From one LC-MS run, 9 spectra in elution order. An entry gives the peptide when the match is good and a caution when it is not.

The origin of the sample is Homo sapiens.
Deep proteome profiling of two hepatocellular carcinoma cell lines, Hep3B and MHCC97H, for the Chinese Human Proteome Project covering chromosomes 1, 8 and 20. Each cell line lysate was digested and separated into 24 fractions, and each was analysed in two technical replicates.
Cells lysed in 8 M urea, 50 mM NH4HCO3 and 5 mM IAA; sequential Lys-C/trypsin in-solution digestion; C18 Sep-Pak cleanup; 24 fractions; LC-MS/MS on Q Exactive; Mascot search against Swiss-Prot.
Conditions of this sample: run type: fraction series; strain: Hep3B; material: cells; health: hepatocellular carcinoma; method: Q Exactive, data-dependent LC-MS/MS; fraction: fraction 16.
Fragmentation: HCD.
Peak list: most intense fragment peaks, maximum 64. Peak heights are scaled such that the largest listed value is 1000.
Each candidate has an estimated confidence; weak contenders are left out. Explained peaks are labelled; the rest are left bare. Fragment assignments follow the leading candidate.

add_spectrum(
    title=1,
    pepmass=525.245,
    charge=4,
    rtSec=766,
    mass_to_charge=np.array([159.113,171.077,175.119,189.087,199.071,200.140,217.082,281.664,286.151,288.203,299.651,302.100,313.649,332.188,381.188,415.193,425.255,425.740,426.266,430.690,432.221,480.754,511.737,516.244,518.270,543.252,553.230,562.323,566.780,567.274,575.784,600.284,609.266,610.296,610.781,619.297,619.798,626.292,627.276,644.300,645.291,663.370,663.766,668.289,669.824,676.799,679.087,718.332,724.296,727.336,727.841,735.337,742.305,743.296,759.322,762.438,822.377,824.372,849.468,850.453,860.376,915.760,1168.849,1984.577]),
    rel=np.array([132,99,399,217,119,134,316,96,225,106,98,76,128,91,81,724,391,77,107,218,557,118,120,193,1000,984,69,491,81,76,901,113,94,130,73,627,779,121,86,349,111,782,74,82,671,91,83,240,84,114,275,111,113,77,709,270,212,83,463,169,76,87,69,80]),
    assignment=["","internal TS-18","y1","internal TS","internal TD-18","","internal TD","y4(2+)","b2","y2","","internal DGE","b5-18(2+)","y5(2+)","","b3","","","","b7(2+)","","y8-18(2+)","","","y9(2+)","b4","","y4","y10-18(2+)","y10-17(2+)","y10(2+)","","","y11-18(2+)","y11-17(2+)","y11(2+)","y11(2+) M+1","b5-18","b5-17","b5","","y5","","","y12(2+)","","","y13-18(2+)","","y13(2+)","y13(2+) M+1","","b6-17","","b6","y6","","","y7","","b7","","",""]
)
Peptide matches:
* REEQTDTSDGESVTHHIR selected as M+1 90%
Chemical formula: C83H133N29O35; From protein: Guanine nucleotide-binding protein-like 1 (GNL1, P36915)

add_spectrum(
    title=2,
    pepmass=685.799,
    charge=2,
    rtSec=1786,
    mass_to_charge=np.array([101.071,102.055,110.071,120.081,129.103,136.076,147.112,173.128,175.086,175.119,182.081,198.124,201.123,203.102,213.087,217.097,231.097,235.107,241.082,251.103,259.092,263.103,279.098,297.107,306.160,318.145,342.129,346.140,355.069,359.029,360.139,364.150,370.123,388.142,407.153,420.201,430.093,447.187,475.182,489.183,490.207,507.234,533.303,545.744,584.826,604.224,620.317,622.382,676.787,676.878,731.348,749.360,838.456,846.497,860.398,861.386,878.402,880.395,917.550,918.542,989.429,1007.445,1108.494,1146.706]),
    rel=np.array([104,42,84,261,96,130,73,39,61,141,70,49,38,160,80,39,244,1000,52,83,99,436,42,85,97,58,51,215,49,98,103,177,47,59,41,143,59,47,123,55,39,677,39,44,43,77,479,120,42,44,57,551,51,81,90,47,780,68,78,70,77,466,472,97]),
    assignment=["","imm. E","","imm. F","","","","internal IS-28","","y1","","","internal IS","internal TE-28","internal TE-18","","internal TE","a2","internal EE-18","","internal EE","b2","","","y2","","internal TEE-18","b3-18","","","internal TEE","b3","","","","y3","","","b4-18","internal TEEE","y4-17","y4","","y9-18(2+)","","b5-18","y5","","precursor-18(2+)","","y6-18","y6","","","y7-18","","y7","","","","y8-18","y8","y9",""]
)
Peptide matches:
* DFTEEEISNMR 99%
Chemical formula: C56H87N15O23S; From protein: Ras GTPase-activating-like protein IQGAP2 (IQGAP2, Q13576)

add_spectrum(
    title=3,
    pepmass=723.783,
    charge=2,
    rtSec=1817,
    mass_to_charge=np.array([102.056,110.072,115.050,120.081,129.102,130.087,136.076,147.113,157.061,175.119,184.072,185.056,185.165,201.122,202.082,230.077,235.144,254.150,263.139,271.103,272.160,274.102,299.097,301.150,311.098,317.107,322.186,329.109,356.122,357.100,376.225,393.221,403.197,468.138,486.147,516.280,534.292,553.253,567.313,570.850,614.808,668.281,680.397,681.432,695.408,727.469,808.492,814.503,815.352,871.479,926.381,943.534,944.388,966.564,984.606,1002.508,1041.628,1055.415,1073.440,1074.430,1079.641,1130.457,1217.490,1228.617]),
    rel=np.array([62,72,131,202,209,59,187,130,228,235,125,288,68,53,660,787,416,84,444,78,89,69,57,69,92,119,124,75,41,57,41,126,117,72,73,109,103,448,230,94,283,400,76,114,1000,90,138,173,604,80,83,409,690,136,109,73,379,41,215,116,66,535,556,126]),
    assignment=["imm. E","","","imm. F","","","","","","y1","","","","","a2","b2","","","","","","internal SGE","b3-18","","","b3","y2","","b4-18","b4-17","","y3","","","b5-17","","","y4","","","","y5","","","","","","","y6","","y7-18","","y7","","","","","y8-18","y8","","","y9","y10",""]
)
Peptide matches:
* NN[Deamidated]SGEEFDC[Carbamidomethyl]AFR 80%
* N[Deamidated]NSGEEFDC[Carbamidomethyl]AFR 15%
From protein: RNA cytosine C(5)-methyltransferase NSUN2 (NSUN2, Q08J23)

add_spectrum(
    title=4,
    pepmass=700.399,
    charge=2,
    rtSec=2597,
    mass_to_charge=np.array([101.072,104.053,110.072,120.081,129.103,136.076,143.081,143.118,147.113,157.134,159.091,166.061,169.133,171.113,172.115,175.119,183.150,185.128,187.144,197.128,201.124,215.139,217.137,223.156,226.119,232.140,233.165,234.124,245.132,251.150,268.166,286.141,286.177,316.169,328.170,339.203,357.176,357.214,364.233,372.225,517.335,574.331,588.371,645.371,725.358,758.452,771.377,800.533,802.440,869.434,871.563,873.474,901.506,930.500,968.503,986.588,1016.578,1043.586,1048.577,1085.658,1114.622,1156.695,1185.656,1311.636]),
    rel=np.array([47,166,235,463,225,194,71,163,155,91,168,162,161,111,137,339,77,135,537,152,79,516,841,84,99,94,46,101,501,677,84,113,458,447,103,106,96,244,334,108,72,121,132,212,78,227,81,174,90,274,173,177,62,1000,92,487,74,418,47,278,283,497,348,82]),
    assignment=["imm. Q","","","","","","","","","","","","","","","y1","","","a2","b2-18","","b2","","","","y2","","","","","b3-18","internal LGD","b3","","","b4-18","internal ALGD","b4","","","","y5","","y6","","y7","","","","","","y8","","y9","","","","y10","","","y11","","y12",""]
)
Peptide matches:
* TLAALGDLAQTLGR 99%
Chemical formula: C60H106N18O20; From protein: Zinc finger HIT domain-containing protein 2 (ZNHIT2, Q9UHR6)
Likely co-fragmented peptide: LHIPVMVDEVVHC[Carbamidomethyl]LSPQK (3+), giving y1 147.113, b2 251.150, b3 364.233, y3 372.225, y7 869.434, y8 968.503, y11 1311.636

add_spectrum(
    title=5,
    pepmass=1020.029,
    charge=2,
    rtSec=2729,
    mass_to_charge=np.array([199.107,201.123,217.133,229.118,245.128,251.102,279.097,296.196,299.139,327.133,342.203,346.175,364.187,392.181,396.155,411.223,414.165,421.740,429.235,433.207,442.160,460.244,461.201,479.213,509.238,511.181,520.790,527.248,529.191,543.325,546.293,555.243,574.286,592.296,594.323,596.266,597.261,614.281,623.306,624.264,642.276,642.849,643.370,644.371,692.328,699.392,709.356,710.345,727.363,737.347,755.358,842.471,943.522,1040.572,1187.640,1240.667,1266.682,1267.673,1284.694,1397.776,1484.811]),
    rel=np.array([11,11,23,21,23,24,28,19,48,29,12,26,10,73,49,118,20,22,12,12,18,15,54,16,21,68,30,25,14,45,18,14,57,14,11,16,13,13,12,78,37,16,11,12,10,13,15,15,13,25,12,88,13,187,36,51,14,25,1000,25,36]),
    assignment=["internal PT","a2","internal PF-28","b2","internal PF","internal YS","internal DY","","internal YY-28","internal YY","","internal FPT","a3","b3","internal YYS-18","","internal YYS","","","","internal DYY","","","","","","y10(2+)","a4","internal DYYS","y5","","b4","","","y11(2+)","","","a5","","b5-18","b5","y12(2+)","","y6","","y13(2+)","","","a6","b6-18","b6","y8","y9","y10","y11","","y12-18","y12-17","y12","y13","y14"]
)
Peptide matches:
* LDYYSIPFPTPTTPLTGR 99%
Chemical formula: C96H143N21O28; From protein: Ubiquitin-associated protein 2-like (UBAP2L, Q14157)

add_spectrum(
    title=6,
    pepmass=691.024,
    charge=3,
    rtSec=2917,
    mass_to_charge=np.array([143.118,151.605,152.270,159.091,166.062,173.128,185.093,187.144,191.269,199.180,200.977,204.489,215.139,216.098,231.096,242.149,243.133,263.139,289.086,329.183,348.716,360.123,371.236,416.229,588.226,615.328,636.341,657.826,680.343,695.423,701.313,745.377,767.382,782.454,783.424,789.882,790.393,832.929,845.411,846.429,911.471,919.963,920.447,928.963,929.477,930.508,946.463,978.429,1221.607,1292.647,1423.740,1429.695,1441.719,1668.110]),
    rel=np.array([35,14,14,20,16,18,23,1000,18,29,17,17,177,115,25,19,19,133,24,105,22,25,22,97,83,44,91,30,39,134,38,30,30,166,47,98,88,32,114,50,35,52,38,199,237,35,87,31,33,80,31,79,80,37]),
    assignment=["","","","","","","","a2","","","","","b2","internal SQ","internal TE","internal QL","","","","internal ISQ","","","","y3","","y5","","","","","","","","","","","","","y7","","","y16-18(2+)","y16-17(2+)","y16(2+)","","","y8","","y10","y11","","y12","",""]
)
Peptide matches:
* TISQLVHAFQTTEAQHLF 90%
Chemical formula: C94H143N25O28; From protein: Ribosomal RNA processing protein 1 homolog A (RRP1, P56182)

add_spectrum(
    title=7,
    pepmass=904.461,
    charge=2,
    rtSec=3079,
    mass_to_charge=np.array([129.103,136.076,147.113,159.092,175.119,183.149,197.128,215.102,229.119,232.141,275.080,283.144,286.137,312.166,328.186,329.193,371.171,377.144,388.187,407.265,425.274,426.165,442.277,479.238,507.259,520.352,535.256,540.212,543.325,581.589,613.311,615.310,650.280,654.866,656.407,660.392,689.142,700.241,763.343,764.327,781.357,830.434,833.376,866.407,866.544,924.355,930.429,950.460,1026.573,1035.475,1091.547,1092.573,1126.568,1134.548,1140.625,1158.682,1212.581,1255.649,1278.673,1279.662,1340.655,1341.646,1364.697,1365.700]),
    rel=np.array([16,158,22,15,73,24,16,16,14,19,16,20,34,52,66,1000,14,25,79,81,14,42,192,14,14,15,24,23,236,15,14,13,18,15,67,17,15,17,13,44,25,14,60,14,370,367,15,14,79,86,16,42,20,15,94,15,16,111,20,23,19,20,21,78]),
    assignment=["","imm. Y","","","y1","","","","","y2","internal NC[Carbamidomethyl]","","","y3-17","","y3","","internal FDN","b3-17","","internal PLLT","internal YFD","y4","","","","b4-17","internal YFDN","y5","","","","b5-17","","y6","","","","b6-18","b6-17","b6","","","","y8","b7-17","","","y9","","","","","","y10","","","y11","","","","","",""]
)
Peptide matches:
* QIYFDNC[Carbamidomethyl]PLLTIPGR selected as M+1 90%
Chemical formula: C82H127N21O23S; From protein: ATP-dependent RNA helicase DHX15 (DHX15, O43143)

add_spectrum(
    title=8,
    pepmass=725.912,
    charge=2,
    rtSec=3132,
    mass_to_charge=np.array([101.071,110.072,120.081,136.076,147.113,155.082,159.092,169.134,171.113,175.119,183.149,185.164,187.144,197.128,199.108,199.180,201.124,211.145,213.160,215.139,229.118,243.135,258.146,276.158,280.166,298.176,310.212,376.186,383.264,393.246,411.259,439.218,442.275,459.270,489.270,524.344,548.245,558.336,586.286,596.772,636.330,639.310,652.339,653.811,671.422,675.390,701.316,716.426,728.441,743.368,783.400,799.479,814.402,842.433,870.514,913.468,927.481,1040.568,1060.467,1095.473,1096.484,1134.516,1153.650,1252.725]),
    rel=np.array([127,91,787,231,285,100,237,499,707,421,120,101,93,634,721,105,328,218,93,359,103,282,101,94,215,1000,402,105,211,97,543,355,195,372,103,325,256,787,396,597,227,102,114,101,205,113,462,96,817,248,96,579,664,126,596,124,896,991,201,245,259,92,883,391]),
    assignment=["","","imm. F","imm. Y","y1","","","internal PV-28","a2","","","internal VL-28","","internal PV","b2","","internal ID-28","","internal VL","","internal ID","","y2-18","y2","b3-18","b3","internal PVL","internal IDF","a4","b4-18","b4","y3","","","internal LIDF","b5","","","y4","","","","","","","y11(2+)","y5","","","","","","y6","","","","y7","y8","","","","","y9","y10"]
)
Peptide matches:
* TPVLLLIDFYEK 99%
Chemical formula: C71H111N13O19; From protein: E3 ubiquitin-protein ligase HUWE1 (HUWE1, Q7Z6Z7)

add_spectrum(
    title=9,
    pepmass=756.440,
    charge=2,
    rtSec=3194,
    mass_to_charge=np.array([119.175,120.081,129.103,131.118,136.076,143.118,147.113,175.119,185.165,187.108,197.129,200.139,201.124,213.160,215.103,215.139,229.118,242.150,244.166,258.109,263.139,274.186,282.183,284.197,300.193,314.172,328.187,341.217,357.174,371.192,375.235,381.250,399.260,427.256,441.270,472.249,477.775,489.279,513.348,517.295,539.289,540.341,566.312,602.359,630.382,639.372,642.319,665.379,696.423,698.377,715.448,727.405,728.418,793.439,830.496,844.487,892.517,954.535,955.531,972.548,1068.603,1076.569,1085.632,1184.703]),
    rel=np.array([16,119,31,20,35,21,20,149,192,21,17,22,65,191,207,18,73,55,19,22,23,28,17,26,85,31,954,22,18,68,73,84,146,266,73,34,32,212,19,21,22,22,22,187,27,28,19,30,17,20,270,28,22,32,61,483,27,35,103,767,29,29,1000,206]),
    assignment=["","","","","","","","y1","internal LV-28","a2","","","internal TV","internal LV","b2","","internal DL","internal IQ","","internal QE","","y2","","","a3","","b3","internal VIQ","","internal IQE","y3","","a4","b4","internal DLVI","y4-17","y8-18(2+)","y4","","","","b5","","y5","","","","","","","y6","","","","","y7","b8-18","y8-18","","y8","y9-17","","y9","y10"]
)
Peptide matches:
* VDLVIQELINTVR 99%
Chemical formula: C67H118N18O21; From protein: Dynamin-2 (DNM2, P50570)